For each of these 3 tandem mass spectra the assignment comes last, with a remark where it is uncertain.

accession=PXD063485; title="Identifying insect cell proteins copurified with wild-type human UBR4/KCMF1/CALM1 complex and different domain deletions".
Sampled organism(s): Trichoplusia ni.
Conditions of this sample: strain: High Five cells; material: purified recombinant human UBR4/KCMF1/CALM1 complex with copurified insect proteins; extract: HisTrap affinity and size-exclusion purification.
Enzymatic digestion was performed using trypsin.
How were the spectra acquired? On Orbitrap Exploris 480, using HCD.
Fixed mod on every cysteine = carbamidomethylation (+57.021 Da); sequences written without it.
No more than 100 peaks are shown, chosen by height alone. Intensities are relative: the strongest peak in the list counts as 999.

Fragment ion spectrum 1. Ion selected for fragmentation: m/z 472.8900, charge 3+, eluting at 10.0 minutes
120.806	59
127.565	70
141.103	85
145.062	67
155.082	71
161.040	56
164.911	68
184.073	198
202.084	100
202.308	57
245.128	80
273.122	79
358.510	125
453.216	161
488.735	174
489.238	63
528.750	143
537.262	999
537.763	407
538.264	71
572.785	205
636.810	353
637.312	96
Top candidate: GSGAAPASSNNN[Deamidated]RGR
Estimated probability: 30%
Next best: GSGAAPASSN[Deamidated]NNRGR (prob. 30%); GSGAAPASSNN[Deamidated]NRGR (prob. 25%)
The doubt is over which residue is modified.
Source protein: La-related protein 1-like (LOC113508673, A0A7E5X2W4) | Position in protein: 1234-1248 | Taxon: Trichoplusia ni | Observed mass: 1415.648 Da
Identified fragments (first sequence): 453.22 -> y8++ | 488.74 -> y9++ | 537.26 -> y10++ | 572.79 -> y11++ | 636.81 -> y13++ | 145.06 -> b2 | 202.08 -> b3 | 273.12 -> b4 | 528.75 -> y10-NH3++ | 184.07 -> b3-H2O | 245.13 -> a4 | 489.24 -> y9++ iso1 | 537.76 -> y10++ iso1 | 538.26 -> y10++ iso2 | 637.31 -> y13++ iso1

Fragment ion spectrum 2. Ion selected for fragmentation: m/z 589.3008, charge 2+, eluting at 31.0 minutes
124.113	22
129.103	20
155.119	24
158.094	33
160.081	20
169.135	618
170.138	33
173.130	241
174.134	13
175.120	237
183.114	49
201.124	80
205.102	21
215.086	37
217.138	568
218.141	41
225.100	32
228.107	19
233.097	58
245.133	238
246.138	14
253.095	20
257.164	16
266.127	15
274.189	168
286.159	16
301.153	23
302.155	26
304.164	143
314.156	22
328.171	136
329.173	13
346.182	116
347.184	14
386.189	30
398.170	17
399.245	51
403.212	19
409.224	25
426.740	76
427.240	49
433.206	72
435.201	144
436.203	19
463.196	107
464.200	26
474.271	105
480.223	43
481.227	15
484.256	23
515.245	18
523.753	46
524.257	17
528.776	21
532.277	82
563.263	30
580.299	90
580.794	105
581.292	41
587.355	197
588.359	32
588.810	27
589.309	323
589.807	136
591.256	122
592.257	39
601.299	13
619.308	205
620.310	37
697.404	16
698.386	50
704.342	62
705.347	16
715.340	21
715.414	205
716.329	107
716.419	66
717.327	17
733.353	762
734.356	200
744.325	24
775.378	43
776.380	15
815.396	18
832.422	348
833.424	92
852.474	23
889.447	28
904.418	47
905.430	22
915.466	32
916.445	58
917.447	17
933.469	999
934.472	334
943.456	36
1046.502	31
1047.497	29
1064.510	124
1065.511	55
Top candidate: LMTVNSVEER
Estimated probability: 90%
PTMs: none | Mass error: +5.2 ppm | Share of listed intensity explained: 64% | Observed mass: 1176.587 Da
Identified fragments: 175.12 -> y1 | 304.16 -> y2 | 433.21 -> y3 | 532.28 -> y4 | 619.31 -> y5 | 733.35 -> y6 | 832.42 -> y7 | 933.47 -> y8 | 1064.51 -> y9 | 245.13 -> b2 | 346.18 -> b3 | 158.09 -> y1-NH3 | 515.25 -> y4-NH3 | 601.30 -> y5-H2O | 301.15 -> y5-H2O++ | 715.34 -> y6-H2O | 716.33 -> y6-NH3 | 815.40 -> y7-NH3 | 915.47 -> y8-H2O | 916.45 -> y8-NH3 | 1046.50 -> y9-H2O | 523.75 -> y9-H2O++ | 328.17 -> b3-H2O | 217.14 -> a2 | 580.30 -> prec-H2O++ | 580.79 -> prec-NH3++ | 173.13 -> int. TV-CO | 183.11 -> int. TV-H2O | 201.12 -> int. TV | 205.10 -> int. MT-CO | 215.09 -> int. MT-H2O | 233.10 -> int. MT | 174.13 -> int. TV-CO iso1 | 218.14 -> a2 iso1 | 246.14 -> b2 iso1 | 329.17 -> b3-H2O iso1 | 347.18 -> b3 iso1 | 524.26 -> y9-H2O++ iso1 | 581.29 -> prec-NH3++ iso1 | 620.31 -> y5 iso1 | 717.33 -> y6-NH3 iso1 | 734.36 -> y6 iso1 | 833.42 -> y7 iso1 | 917.45 -> y8-NH3 iso1 | 934.47 -> y8 iso1 | 1047.50 -> y9-H2O iso1 | 1065.51 -> y9 iso1

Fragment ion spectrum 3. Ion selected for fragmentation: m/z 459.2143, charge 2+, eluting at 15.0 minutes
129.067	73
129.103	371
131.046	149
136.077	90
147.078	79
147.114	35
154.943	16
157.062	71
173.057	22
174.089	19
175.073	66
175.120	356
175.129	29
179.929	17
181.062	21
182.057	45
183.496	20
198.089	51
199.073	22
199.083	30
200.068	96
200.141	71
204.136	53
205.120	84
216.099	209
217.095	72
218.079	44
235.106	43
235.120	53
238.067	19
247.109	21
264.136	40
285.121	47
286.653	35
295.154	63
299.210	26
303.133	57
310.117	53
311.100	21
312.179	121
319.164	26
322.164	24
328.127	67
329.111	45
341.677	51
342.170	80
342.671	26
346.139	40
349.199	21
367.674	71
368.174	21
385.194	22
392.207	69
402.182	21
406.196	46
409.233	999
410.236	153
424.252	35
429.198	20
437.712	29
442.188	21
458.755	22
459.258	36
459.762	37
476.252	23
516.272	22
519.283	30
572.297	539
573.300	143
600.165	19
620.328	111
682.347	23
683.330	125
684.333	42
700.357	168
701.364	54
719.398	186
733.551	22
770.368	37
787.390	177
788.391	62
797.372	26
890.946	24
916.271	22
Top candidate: [Carbamyl]-SSQYPHR
Estimated probability: 90%
PTMs: carbamylation on the N-terminus | Mass error: -1.2 ppm | Share of listed intensity explained: 62% | Source protein: Large ribosomal subunit protein eL6 (LOC113503104, A0A7E5WJ27) | Position in protein: 263-269 | Taxon: Trichoplusia ni | Observed mass: 916.414 Da
Identified fragments: 175.12 -> y1 | 312.18 -> y2 | 409.23 -> y3 | 572.30 -> y4 | 286.65 -> y4++ | 700.36 -> y5 | 787.39 -> y6 | 131.05 -> b1 | 218.08 -> b2 | 346.14 -> b3 | 295.15 -> y2-NH3 | 392.21 -> y3-NH3 | 683.33 -> y5-NH3 | 342.17 -> y5-NH3++ | 770.37 -> y6-NH3 | 385.19 -> y6-H2O++ | 200.07 -> b2-H2O | 328.13 -> b3-H2O | 329.11 -> b3-NH3 | 198.09 -> int. SQ-H2O | 216.10 -> int. SQ | 235.12 -> int. PH | 136.08 -> imm(Y) | 342.67 -> y5-NH3++ iso1 | 410.24 -> y3 iso1 | 573.30 -> y4 iso1 | 684.33 -> y5-NH3 iso1 | 701.36 -> y5 iso1 | 788.39 -> y6 iso1